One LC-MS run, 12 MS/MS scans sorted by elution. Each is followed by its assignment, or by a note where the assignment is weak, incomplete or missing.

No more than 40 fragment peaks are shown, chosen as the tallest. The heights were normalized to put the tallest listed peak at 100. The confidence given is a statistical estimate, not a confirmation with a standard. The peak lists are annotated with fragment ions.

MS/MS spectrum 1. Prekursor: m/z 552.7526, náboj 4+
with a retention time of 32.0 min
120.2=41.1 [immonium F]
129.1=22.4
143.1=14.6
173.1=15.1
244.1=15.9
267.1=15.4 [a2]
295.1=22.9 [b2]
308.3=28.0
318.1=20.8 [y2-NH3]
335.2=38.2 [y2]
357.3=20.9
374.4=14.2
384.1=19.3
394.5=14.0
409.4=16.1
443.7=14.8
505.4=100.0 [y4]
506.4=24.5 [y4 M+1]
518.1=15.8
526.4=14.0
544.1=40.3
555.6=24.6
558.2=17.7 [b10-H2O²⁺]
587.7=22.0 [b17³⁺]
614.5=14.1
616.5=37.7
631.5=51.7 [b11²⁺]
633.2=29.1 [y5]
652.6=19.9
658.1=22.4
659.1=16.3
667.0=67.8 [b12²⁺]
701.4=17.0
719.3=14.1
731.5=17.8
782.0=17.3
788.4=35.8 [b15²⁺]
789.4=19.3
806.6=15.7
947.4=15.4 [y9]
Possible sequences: {"FFDDHKTNGAQAAGDQGLC[Carbamidomethyl]R": "90%"}
Intensity explained: 50% | Backbone bonds with an ion: 7 of 19

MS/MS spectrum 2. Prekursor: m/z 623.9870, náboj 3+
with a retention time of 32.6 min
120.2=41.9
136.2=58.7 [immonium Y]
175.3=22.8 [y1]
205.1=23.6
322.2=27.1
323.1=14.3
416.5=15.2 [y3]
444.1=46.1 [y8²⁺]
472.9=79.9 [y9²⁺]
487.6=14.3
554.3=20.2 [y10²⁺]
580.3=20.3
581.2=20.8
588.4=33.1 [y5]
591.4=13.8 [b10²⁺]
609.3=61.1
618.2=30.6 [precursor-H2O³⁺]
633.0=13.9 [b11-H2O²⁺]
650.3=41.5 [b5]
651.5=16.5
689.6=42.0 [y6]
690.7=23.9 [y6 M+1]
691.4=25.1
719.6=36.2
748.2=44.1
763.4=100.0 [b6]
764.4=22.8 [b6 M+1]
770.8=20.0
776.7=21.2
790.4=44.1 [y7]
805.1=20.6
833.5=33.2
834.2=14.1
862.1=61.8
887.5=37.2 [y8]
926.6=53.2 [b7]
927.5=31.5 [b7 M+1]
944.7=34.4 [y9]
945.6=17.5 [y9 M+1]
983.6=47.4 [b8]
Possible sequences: {"RQYSDLYGPTTGDKIR": "99%"}
Intensity explained: 62% | Backbone bonds with an ion: 9 of 15

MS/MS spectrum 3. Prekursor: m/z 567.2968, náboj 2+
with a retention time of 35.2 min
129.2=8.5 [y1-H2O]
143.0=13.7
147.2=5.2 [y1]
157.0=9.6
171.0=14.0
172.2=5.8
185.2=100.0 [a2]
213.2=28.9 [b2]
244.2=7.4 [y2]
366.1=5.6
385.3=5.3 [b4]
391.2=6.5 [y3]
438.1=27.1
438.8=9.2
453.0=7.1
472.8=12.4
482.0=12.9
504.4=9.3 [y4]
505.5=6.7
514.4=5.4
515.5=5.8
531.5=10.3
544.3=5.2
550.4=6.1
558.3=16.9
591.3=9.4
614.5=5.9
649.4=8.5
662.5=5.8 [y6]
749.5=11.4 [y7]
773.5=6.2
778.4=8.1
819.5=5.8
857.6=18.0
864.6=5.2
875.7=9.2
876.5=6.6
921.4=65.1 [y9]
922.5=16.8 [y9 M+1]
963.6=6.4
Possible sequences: {"LVGDSSALM[Oxidation]PK": "99%"}
Intensity explained: 51% | Backbone bonds with an ion: 7 of 10

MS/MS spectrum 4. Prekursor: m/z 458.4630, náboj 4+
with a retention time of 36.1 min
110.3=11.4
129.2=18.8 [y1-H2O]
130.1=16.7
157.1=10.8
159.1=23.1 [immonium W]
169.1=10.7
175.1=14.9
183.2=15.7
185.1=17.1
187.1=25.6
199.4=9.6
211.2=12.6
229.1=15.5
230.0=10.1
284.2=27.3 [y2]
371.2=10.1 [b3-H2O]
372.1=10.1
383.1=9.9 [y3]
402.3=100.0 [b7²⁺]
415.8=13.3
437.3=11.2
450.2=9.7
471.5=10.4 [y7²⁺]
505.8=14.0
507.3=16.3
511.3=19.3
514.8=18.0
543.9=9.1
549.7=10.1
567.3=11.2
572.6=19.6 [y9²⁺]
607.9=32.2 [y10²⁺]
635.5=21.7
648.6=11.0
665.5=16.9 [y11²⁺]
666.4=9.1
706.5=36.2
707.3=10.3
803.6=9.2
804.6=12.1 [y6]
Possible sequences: {"WTTIDADSHYEEVHK": "99%"}
Intensity explained: 41% | Backbone bonds with an ion: 8 of 14

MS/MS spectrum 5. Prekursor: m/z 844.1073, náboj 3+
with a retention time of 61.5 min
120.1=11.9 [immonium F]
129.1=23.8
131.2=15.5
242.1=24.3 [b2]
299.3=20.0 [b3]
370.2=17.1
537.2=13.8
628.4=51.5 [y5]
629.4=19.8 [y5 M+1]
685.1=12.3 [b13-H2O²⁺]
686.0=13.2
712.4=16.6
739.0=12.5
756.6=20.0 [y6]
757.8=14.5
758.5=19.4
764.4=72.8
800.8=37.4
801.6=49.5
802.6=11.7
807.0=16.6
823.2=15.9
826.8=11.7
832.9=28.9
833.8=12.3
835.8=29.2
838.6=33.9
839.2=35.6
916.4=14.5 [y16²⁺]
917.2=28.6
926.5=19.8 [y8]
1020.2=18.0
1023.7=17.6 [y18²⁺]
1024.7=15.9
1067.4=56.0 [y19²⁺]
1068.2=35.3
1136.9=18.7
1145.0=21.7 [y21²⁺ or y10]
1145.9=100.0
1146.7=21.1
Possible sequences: {"IQGVSNTHDYIASAFGLKPEQVR": "90%"}
Intensity explained: 28% | Backbone bonds with an ion: 8 of 22

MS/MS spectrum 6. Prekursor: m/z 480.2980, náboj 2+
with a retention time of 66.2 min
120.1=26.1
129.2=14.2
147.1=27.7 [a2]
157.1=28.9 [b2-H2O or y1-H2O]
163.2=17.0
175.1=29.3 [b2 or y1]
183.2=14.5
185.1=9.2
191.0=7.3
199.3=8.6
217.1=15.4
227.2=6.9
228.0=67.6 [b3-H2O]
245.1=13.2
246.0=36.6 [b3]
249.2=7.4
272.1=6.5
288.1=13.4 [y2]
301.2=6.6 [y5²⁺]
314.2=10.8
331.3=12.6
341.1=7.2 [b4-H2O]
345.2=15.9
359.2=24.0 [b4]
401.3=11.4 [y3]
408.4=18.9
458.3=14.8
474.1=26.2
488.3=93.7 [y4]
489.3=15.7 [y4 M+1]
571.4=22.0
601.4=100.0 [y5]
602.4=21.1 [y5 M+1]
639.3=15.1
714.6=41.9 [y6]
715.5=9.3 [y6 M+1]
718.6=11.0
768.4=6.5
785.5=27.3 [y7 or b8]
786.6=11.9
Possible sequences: {"SSALISLLR": "99%"}
Intensity explained: 64% | Backbone bonds with an ion: 5 of 8

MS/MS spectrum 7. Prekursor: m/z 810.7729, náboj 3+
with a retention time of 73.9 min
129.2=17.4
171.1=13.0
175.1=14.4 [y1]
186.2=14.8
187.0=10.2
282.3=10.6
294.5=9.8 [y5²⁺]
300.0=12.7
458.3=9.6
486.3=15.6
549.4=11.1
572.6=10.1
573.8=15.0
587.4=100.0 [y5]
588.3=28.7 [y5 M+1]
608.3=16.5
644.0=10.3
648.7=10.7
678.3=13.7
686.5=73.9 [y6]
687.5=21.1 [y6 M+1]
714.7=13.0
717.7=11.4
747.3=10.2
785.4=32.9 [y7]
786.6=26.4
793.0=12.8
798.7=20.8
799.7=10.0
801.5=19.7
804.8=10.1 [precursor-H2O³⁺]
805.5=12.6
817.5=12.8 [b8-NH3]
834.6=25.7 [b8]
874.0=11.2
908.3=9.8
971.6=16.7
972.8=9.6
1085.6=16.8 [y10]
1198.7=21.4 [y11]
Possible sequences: {"YGKPAFGLPTTVIDGQVVPVSER": "90%"}
Intensity explained: 49% | Backbone bonds with an ion: 7 of 22

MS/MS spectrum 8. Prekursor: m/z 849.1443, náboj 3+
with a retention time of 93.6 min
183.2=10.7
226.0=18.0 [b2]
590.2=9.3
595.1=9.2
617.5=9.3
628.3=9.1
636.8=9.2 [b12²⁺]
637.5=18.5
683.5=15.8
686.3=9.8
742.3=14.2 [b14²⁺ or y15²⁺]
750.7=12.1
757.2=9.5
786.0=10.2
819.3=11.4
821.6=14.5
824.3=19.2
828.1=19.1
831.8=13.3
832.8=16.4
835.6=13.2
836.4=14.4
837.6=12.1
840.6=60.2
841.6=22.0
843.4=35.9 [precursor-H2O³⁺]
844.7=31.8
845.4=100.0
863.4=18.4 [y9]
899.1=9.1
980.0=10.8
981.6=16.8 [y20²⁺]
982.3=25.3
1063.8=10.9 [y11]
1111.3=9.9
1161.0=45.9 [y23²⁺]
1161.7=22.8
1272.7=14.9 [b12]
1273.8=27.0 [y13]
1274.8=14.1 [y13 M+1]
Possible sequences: {"PQTEQPGRPAPIPLTVLTGFLGAGK": "90%"}
Intensity explained: 29% | Backbone bonds with an ion: 5 of 24

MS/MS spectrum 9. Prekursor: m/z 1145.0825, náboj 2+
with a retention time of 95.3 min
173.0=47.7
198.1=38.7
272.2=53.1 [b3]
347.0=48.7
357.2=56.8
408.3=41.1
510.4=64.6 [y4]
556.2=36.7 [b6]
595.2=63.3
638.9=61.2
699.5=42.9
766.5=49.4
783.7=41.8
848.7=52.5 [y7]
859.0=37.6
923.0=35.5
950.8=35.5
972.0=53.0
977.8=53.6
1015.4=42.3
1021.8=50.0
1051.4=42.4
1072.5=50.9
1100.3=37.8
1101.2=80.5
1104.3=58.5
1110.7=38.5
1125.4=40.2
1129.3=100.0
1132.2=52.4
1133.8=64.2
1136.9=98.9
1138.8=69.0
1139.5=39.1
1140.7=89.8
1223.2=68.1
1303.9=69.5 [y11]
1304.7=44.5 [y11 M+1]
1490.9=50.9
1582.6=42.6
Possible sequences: {"VGDINGMLGEPAWTPIQYVTK": "90%"}
Intensity explained: 15% | Backbone bonds with an ion: 5 of 20

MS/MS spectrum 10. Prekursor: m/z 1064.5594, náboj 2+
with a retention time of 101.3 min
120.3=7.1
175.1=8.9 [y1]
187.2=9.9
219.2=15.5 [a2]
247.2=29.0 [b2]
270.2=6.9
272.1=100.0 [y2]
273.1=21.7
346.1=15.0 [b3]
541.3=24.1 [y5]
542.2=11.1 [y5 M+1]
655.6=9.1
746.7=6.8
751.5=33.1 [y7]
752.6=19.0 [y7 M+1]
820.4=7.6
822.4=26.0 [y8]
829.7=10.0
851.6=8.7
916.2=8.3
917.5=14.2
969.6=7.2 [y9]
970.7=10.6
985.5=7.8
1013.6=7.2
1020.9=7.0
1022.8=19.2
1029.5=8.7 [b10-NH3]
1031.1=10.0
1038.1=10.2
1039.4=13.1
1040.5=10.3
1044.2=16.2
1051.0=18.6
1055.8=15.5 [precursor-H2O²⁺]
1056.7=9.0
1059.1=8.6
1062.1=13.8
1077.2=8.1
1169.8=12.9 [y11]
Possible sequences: {"FVVLDGNDVSLFAPLPGDPR": "99%"}
Intensity explained: 54% | Backbone bonds with an ion: 9 of 19

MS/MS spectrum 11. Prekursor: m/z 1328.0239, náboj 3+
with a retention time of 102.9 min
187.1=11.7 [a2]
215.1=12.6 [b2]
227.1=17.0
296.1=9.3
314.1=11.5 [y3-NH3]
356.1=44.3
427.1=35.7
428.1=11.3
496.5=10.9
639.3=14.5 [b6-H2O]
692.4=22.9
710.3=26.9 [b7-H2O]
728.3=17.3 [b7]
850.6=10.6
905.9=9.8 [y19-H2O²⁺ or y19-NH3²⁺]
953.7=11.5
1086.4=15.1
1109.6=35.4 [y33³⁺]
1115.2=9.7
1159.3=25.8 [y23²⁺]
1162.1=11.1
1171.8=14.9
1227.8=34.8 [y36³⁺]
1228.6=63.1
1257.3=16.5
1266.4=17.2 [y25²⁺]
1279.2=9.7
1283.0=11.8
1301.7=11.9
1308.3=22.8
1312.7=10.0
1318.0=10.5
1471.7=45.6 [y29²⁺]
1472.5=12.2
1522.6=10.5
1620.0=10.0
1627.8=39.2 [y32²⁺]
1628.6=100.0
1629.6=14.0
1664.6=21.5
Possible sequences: {"TLSPEEAPDTPTIVTIGFERGDAVSIDGEALSPATLLAK": "60%"}

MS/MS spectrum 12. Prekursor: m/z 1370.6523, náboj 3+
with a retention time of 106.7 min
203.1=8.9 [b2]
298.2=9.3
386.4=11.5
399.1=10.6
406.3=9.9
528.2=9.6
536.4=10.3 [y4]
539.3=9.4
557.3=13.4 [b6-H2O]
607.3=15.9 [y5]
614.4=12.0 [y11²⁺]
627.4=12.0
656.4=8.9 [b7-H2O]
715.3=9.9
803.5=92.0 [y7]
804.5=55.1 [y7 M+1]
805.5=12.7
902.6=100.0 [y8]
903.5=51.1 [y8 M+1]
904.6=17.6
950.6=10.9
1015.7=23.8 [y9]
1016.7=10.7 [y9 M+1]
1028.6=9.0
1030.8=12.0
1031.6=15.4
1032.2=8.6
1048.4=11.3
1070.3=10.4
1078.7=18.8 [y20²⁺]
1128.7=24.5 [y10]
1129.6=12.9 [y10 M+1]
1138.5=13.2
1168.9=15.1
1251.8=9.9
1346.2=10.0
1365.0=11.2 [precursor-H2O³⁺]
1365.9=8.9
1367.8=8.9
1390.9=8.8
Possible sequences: {"TTDVTGVC[Carbamidomethyl]TLPEGTEM[Oxidation]VM[Oxidation]PGDNVTMDVVLIVPVAMEEK": "65%", "TTDVTGVC[Carbamidomethyl]TLPEGTEM[Oxidation]VMPGDNVTM[Oxidation]DVVLIVPVAMEEK": "20%", "TTDVTGVC[Carbamidomethyl]TLPEGTEMVM[Oxidation]PGDNVTM[Oxidation]DVVLIVPVAMEEK": "5%"}

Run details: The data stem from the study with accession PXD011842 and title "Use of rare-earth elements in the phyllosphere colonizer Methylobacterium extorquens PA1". Biological source: Methylorubrum extorquens PA1. Sample conditions: strain: PA1; material: bacterial cells; setting: in planta (Arabidopsis thaliana phyllosphere). The proteins had been digested by trypsin. The mass spectrometer used was Orbitrap Fusion, with HCD as the fragmentation method. Fragments were measured at unit resolution, so match them within 0.5 m/z.